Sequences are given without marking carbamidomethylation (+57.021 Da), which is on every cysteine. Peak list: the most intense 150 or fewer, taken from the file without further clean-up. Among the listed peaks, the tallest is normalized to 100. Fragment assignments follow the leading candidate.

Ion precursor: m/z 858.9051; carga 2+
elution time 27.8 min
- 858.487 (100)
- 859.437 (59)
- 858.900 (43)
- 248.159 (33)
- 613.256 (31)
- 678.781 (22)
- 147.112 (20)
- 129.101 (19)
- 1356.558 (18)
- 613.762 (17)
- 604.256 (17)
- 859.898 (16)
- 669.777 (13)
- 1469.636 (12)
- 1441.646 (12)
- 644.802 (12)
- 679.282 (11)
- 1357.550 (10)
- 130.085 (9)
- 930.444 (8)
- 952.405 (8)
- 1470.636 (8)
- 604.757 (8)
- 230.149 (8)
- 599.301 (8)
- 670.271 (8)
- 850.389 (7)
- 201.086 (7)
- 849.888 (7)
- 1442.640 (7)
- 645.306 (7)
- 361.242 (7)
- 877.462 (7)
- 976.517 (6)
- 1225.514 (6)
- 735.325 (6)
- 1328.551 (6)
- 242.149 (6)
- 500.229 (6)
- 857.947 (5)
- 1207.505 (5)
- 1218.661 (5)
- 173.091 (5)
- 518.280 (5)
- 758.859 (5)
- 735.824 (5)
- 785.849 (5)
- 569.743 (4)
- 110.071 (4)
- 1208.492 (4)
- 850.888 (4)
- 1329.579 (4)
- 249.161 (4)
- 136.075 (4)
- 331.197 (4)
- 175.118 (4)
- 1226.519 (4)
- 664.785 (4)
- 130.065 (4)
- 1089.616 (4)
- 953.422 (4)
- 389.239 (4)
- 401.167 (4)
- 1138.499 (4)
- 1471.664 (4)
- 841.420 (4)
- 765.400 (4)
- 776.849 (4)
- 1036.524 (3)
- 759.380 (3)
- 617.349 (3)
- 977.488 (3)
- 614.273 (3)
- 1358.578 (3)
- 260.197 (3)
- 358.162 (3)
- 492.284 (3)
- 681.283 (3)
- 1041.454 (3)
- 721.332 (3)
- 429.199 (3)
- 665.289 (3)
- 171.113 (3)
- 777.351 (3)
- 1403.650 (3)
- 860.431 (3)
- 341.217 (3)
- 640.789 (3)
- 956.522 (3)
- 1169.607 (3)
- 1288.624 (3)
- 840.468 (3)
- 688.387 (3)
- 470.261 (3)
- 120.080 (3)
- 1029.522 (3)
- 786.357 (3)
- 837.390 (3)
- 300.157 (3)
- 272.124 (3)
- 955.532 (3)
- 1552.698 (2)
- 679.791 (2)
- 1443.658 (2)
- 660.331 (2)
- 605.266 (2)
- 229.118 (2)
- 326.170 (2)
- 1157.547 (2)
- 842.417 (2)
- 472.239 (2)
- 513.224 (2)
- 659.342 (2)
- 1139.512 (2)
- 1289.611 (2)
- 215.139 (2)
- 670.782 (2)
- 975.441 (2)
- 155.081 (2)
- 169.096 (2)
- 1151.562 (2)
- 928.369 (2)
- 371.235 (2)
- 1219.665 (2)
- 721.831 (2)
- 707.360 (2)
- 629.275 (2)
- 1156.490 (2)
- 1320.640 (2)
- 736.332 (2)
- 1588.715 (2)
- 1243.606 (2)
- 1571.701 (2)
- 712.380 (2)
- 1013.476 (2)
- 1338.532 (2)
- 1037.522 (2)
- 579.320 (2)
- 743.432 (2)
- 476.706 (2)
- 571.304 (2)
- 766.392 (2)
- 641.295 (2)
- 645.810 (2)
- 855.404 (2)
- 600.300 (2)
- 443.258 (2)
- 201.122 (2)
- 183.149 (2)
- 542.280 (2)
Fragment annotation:
* 147.112 = y1 +K
* 248.159 = y2 +T
* 361.242 = y3 +I
* 492.284 = y4 +M
* 579.320 = y5 +S
* 765.400 = y6 +W
* 1036.524 = y8 +RD
* 1151.562 = y9 +D
* 1288.624 = y10 +H
* 644.802 = y10++
* 1403.650 = y11 +D
* 758.859 = y12++ +L
* 201.086 = b2 +AE
* 429.199 = b4 +LD
* 681.283 = b6 +HD
* 837.390 = b7 +R
* 952.405 = b8 +D
* 476.706 = b8++
* 1138.499 = b9 +W
* 569.743 = b9++
* 1225.514 = b10 +S
* 613.256 = b10++
* 1356.558 = b11 +M
* 678.781 = b11++
* 1469.636 = b12 +I
* 735.325 = b12++
* 785.849 = b13++ +T
* 129.101 = y1-H2O
* 130.085 = y1-NH3
* 230.149 = y2-H2O
* 1207.505 = b10-H2O
* 1208.492 = b10-NH3
* 604.256 = b10-H2O++
* 1338.532 = b11-H2O
* 669.777 = b11-H2O++
* 1552.698 = b13-H2O
* 776.849 = b13-H2O++
* 173.091 = a2
* 1441.646 = a12
* 849.888 = precursor-H2O++
* 858.900 = precursor++
* 201.122 = int LD-CO
* 215.139 = int IT
* 229.118 = int LD
* 358.162 = int ELD
* 110.071 = imm. H
* 249.161 = y2 isotope
* 604.757 = b10-H2O++ isotope
* 613.762 = b10++ isotope
* 645.306 = y10++ isotope
* 645.810 = y10++ 2nd isotope
* 679.282 = b11++ isotope
* 735.824 = b12++ isotope
* 736.332 = b12++ 2nd isotope
* 777.351 = b13-H2O++ isotope
* 786.357 = b13++ isotope
* 850.389 = precursor-H2O++ isotope
* 850.888 = precursor-H2O++ 2nd isotope
* 1037.522 = y8 isotope
* 1139.512 = b9 isotope
* 1226.519 = b10 isotope
* 1357.550 = b11 isotope
* 1442.640 = a12 isotope
* 1470.636 = b12 isotope
Leading candidate: AELDHDRDWSMITK, probability 99%
Modifications: none | Elemental formula: C73H113N21O25S | Calculated monoisotopic mass: 1715.7937 Da | Precursor mass error: +1.1 ppm | Share of listed intensity explained: 54% | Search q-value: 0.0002 | Neutral mass: 1715.796 Da | Residues the ladder does not order: A1-E2

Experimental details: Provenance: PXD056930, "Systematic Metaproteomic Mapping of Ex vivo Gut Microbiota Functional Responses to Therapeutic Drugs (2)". The sample: organism: human gut metagenome; material: feces (ex vivo cultured gut microbiota). Digestion: trypsin. The instrument in this experiment was Orbitrap Exploris 480; ions were fragmented by HCD.